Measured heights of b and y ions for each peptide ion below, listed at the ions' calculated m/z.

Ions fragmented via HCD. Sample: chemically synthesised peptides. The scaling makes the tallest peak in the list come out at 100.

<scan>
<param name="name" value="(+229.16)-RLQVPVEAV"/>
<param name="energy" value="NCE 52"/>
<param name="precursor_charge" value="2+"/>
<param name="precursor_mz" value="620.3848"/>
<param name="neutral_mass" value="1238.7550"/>
<mz_array>118.086 189.123 363.745 386.271 412.271 461.805 499.355 627.414 726.482 823.535 922.604 1051.646</mz_array>
<intensity_array>78 37 28 83 96 9 100 100 28 4 4 4</intensity_array>
<label>"y1" "y2" "b4(2+)" "b1" "b5(2+)" "b6(2+)" "b2" "b3" "b4" "b5" "b6" "b7"</label>
</scan>

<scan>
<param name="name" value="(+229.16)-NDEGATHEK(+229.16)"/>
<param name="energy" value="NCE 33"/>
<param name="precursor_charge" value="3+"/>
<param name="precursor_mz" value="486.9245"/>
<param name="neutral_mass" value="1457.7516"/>
<mz_array>321.692 372.216 376.276 436.245 459.240 477.728 500.767 505.318 542.249 558.280 588.283 642.377 645.304 716.341 743.425 817.389</mz_array>
<intensity_array>71 15 47 4 24 13 9 100 9 3 12 28 29 44 3 41</intensity_array>
<label>"y3(2+)" "y4(2+)" "y1" "y6(2+)" "b2" "b7(2+)" "y7(2+)" "y2" "b8(2+)" "y8(2+)" "b3" "y3" "b4" "b5" "y4" "b6"</label>
</scan>

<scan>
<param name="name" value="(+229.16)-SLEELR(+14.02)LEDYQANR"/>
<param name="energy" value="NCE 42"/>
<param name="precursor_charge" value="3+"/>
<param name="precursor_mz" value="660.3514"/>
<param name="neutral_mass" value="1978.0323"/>
<mz_array>175.119 289.162 317.202 360.199 430.286 486.290 488.258 559.329 607.353 646.341 651.321 664.867 688.371 746.398 766.348 801.456 810.428 895.390 1008.474</mz_array>
<intensity_array>100 12 51 19 32 5 14 71 3 11 87 50 80 9 22 23 6 22 15</intensity_array>
<label>"y1" "y2" "b1" "y3" "b2" "b6(2+)" "y4" "b3" "b8(2+)" "y10(2+)" "y5" "b9(2+)" "b4" "b10(2+)" "y6" "b5" "b11(2+)" "y7" "y8"</label>
</scan>

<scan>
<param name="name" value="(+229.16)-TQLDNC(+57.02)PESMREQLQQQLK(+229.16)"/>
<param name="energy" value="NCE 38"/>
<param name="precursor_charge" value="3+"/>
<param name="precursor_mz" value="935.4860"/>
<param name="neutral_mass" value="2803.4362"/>
<mz_array>331.218 376.276 459.276 489.360 572.361 617.418 687.387 745.477 781.369 801.430 809.451 873.536 909.919 922.499 961.461 986.620 1059.535 1094.520 1114.678 1117.049 1173.591</mz_array>
<intensity_array>45 98 50 37 26 30 100 25 10 27 35 19 8 24 30 10 34 7 6 6 8</intensity_array>
<label>"b1" "y1" "b2" "y2" "b3" "y3" "b4" "y4" "b11(2+)" "b5" "y11(2+)" "y5" "b13(2+)" "y13(2+)" "b6" "y6" "y15(2+)" "b16(2+)" "y7" "y16(2+)" "y17(2+)"</label>
</scan>

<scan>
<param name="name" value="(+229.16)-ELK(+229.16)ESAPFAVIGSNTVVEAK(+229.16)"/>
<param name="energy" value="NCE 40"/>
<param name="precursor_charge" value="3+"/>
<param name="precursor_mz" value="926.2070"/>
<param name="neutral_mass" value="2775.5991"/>
<mz_array>359.213 376.276 415.281 447.313 472.297 479.802 523.318 558.837 576.355 607.363 675.424 680.897 716.416 765.950 774.492 822.492 829.555 851.003 875.540 894.519 958.597 989.583 1045.629 1076.615 1116.667 1133.636 1246.720 1345.789 1360.788 1431.825 1530.893</mz_array>
<intensity_array>8 35 3 37 4 13 26 60 37 25 42 87 100 32 13 6 5 4 8 2 12 5 16 6 25 17 9 2 6 9 5</intensity_array>
<label>"b1" "y1" "b3(2+)" "y2" "b2" "b4(2+)" "b5(2+)" "b6(2+)" "y3" "b7(2+)" "y4" "b8(2+)" "b9(2+)" "b10(2+)" "y5" "b11(2+)" "b3" "b12(2+)" "y6" "b13(2+)" "b4" "y7" "b5" "y8" "b6" "y9" "y10" "y11" "b8" "b9" "b10"</label>
</scan>

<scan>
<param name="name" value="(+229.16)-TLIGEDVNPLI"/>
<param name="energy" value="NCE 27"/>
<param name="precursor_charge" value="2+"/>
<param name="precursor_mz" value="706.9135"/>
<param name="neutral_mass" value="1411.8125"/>
<mz_array>245.186 342.239 444.302 456.282 557.386 614.407 743.450 858.477 957.545 1071.588</mz_array>
<intensity_array>6 56 3 8 12 2 7 27 24 100</intensity_array>
<label>"y2" "y3" "b2" "y4" "b3" "b4" "b5" "b6" "b7" "b8"</label>
</scan>

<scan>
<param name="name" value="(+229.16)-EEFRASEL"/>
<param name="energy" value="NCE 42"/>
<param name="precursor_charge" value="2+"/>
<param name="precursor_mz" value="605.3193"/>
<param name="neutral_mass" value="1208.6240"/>
<mz_array>132.102 261.145 348.177 359.213 396.216 419.214 431.735 475.251 488.255 539.772 575.315 635.324 722.383 851.426</mz_array>
<intensity_array>21 2 2 49 43 1 7 11 100 20 6 37 35 15</intensity_array>
<label>"y1" "y2" "y3" "b1" "b4(2+)" "y4" "b5(2+)" "b6(2+)" "b2" "b7(2+)" "y5" "b3" "y6" "y7"</label>
</scan>

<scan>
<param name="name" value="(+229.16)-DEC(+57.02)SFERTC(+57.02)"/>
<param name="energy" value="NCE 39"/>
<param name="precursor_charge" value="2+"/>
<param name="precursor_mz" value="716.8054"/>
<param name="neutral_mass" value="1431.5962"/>
<mz_array>179.048 280.096 345.197 436.197 474.240 565.240 577.261 627.785 634.270 712.308 721.302 799.340 868.371 959.371 997.413 1088.414</mz_array>
<intensity_array>93 53 100 53 47 7 31 6 42 8 70 13 29 19 31 37</intensity_array>
<label>"y1" "y2" "b1" "y3" "b2" "y4" "b7(2+)" "b8(2+)" "b3" "y5" "b4" "y6" "b5" "y7" "b6" "y8"</label>
</scan>

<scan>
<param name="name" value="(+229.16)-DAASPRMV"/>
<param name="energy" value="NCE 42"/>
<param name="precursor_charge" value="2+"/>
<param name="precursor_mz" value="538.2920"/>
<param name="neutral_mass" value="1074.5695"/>
<mz_array>118.086 249.127 345.197 405.228 414.232 416.234 479.753 487.271 502.281 574.303 589.313 660.350 671.356 731.387</mz_array>
<intensity_array>4 11 42 3 38 31 3 62 17 100 7 8 4 60</intensity_array>
<label>"y1" "y2" "b1" "y3" "b6(2+)" "b2" "b7(2+)" "b3" "y4" "b4" "y5" "y6" "b5" "y7"</label>
</scan>

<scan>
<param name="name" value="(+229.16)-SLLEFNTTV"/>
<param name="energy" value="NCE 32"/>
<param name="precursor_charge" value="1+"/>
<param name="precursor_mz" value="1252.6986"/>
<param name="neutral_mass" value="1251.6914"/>
<mz_array>317.202 430.286 543.370 672.413 819.481 933.524 1034.572 1135.620</mz_array>
<intensity_array>25 51 57 100 39 39 18 8</intensity_array>
<label>"b1" "b2" "b3" "b4" "b5" "b6" "b7" "b8"</label>
</scan>

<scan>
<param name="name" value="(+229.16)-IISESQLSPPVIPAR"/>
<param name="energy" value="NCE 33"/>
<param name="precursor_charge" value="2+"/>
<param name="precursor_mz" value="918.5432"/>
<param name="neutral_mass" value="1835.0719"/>
<mz_array>175.119 246.156 343.209 343.254 456.338 543.370 555.361 652.414 672.413 749.467 759.445 836.499 887.504 949.583 1000.588 1077.641 1087.620 1164.674 1293.716 1380.748 1493.832</mz_array>
<intensity_array>30 3 63 100 42 17 2 9 30 73 17 39 37 21 30 10 64 20 10 28 37</intensity_array>
<label>"y1" "y2" "y3" "b1" "b2" "b3" "y5" "y6" "b4" "y7" "b5" "y8" "b6" "y9" "b7" "y10" "b8" "y11" "y12" "y13" "y14"</label>
</scan>

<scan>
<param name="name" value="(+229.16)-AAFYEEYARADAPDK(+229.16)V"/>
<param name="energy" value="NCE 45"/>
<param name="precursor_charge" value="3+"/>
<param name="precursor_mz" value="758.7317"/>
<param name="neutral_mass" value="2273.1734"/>
<mz_array>301.207 372.244 475.344 519.313 590.371 665.835 667.867 682.376 687.424 758.461 758.867 811.419 873.488 900.426 940.461 944.525 1103.525 1174.562</mz_array>
<intensity_array>100 98 90 95 11 5 3 46 32 23 17 47 5 7 46 5 9 6</intensity_array>
<label>"b1" "b2" "y2" "b3" "y3" "b9(2+)" "y10(2+)" "b4" "y4" "y5" "b11(2+)" "b5" "y6" "b14(2+)" "b6" "y7" "b7" "b8"</label>
</scan>

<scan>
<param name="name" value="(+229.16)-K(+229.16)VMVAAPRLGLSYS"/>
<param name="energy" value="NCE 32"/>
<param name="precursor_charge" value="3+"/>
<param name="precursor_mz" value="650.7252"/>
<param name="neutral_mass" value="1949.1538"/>
<mz_array>106.050 269.113 294.218 343.752 356.145 409.272 458.806 494.325 529.843 587.428 656.420 741.473 798.015 817.537 841.531 892.489 923.063 963.526 987.643 1034.563 1058.680 1133.631 1264.672 1363.740</mz_array>
<intensity_array>6 19 36 54 3 100 57 49 58 5 3 3 7 2 18 22 4 13 4 30 5 17 13 6</intensity_array>
<label>"y1" "y2" "b1(2+)" "b2(2+)" "y3" "b3(2+)" "b4(2+)" "b5(2+)" "b6(2+)" "b1" "b8(2+)" "b10(2+)" "b11(2+)" "b3" "b12(2+)" "y8" "b13(2+)" "y9" "b5" "y10" "b6" "y11" "y12" "y13"</label>
</scan>

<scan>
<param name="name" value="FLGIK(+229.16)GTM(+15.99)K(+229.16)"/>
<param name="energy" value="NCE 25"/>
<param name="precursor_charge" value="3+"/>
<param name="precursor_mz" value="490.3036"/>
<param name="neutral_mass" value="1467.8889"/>
<mz_array>261.160 262.159 312.683 318.181 341.194 376.276 394.765 431.265 473.800 519.823 523.311 547.318 576.365 604.875 624.359 661.418 681.380 788.523 845.545</mz_array>
<intensity_array>23 8 4 20 4 15 4 4 2 74 26 1 9 100 6 4 22 3 3</intensity_array>
<label>"b2" "y2(2+)" "y3(2+)" "b3" "y4(2+)" "y1" "b5(2+)" "b4" "b7(2+)" "y5(2+)" "y2" "b8(2+)" "y6(2+)" "y7(2+)" "y3" "y8(2+)" "y4" "b5" "b6"</label>
</scan>